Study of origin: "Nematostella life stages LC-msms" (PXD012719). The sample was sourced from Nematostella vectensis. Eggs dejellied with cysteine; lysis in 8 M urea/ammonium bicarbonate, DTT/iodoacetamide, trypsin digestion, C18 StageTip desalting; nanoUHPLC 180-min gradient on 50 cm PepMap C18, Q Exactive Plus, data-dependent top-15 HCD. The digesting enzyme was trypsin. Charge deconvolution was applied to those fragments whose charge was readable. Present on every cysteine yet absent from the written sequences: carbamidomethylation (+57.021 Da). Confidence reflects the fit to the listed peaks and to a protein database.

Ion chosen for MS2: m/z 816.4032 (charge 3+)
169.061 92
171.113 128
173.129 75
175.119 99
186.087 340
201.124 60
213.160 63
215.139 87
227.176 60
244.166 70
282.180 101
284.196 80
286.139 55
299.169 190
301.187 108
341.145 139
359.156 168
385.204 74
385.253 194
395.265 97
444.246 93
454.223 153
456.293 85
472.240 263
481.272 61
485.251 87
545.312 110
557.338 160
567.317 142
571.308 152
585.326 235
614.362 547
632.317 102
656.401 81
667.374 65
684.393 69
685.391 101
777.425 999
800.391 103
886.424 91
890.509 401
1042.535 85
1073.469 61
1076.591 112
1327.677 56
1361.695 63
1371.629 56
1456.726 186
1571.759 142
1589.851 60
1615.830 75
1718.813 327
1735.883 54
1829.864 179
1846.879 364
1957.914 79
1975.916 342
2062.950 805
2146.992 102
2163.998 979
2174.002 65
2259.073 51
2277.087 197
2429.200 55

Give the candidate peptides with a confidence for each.
  GLLTSEQFDEWVRPEDMLGPK, 0.99

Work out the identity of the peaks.
171.113 b2, 215.139 int. LT, 227.176 int. LL, 244.166 y2, 284.196 b3, 301.187 y3, 545.312 y5, 571.308 y10^2+, 886.424 y8, 1042.535 y9, 1327.677 y11, 1456.726 y12, 1571.759 y13, 1718.813 y14, 1829.864 y15-NH3, 1846.879 y15, 1957.914 y16-H2O, 1975.916 y16, 2062.950 y17, 2146.992 b18, 2163.998 y18, 2259.073 y19-H2O, 2277.087 y19
Probable second peptide in the scan: GQIWSLSGEQGNNWLYGTAPIR/3 at m/z 816.41, with 175.119 y1, 186.087 b2, 299.169 b3, 385.253 y3, 456.293 y4, 485.251 b4, 557.338 y5, 614.362 y6, 777.425 y7, 890.509 y8, 1076.591 y9, 1361.695 y12, 1371.629 b13